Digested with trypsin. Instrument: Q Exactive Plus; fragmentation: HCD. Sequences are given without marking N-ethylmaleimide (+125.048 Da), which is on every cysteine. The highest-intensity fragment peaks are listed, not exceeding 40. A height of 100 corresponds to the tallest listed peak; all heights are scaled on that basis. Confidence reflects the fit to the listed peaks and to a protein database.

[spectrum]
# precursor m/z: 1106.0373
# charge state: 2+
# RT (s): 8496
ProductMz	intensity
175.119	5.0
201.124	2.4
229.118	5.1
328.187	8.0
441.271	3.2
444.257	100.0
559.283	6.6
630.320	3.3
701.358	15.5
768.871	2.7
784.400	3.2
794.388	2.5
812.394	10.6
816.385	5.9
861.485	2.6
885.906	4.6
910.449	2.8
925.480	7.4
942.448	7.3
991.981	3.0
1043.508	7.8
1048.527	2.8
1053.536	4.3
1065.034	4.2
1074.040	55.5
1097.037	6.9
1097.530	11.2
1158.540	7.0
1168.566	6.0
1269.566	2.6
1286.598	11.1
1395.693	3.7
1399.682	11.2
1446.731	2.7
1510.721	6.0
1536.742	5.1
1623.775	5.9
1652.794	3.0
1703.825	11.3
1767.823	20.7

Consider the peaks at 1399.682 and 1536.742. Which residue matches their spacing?
Observed 137.060, residue mass 137.059, matched to histidine (H).

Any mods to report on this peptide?
Yes, the peptide carries oxidation on M5.

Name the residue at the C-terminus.
R, that is, arginine.

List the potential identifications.
  DLVLM[+15.9949]SHLQDNIDAADPATR (99%)

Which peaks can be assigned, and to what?
y1 175.119 | y4 444.257 | y5 559.283 | y6 630.320 | y7 701.358 | y8 816.385 | y10 1043.508 | y11 1158.540 | y12 1286.598 | y13 1399.682 | y14 1536.742 | y14++ 768.871 | y15 1623.775 | y16++ 885.906 | y17++ 942.448 | y18++ 991.981 | y19++ 1048.527 | b2 229.118 | b3 328.187 | b4 441.271 | b7 812.394 | b8 925.480 | b9 1053.536 | b10 1168.566 | b12 1395.693 | b13 1510.721 | b15 1652.794 | b16 1767.823 | y12-NH3 1269.566 | y17-CH4SO++ 910.449 | b7-H2O 794.388 | b8-CH4SO 861.485 | b13-CH4SO 1446.731 | b16-CH4SO 1703.825 | a2 201.124 | a7 784.400 | parent-CH4SO++ 1074.040 | parent-H2O++ 1097.037 | parent-NH3++ 1097.530

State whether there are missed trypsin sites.
Missed cleavages: none.

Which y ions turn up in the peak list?
y1, y4, y5, y6, y7, y8, y10, y11, y12, y13, y14, y15, y16, y17, y18 and y19.

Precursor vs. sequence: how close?
That is an error of -1.7 ppm, since the calculated m/z is 1106.0391.

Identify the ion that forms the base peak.
That peak, m/z 444.257, is y4: the last 4 residues (PATR), charge 1+.